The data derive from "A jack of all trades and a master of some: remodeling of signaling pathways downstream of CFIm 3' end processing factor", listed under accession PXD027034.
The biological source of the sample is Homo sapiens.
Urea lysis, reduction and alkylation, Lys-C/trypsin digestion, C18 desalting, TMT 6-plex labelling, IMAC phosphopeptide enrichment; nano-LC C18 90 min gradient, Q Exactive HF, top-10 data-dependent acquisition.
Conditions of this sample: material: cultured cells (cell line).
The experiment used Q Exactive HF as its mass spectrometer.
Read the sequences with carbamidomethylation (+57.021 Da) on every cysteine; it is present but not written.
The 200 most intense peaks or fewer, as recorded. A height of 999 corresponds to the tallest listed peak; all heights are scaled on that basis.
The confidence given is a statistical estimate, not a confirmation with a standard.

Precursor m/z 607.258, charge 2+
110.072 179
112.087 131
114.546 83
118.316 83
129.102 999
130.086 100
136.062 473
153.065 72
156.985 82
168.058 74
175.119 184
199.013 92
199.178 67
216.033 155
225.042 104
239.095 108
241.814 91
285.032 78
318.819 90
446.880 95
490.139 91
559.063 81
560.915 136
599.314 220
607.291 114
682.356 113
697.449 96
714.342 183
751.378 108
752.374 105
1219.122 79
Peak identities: no assignments
Possible identities: none found
Observed mass: 1212.501 Da